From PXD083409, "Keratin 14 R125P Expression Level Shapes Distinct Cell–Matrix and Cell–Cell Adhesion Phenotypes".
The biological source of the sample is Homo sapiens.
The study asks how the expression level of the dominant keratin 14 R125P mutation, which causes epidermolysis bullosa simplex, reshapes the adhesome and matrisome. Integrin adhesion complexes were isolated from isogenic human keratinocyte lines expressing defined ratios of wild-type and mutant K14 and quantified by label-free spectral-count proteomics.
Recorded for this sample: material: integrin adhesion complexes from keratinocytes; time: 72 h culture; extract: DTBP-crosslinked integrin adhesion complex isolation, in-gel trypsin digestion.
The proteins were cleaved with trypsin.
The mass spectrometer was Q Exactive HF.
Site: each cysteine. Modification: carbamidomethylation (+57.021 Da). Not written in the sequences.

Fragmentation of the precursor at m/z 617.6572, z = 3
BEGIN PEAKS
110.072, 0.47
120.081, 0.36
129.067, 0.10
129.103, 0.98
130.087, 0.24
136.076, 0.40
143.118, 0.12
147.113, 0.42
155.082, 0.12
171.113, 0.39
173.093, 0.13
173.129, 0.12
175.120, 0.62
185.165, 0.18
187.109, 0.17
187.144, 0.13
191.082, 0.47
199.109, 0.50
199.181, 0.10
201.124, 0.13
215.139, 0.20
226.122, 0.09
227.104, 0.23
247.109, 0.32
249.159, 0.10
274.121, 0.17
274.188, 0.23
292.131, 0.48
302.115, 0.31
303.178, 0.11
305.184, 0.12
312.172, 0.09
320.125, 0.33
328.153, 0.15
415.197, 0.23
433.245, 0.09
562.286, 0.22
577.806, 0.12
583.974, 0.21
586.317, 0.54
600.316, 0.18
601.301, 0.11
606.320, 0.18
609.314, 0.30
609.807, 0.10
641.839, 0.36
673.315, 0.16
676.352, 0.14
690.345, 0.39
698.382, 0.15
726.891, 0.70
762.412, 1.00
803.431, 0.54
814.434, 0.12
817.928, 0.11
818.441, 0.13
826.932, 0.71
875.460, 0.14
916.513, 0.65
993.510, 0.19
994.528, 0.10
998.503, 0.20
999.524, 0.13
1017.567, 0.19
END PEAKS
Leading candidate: TPEAGLAGRPSPWTTPGR
Est. probability: 0.99
Alternative assignments: none
Mods: none
Calculated monoisotopic mass: 1849.9435 Da
Precursor error: +3.4 ppm
Backbone bonds with an ion: 10 of 17
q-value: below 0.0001
Organism: Homo sapiens
Measured neutral mass: 1849.950 Da
Order not fixed by the main ion series: P10-G17
Fragment matches:
- a2, 171.113
- y1, 175.120
- b2, 199.109
- b3, 328.153
- y10++, 577.806
- y17+++, 583.974
- y11++, 606.320
- y12++, 641.839
- y13++, 698.382
- y14++, 726.891
- y15++, 762.412
- y16-H2O++, 817.928
- y16++, 826.932
- y17++, 875.460
- y9, 998.503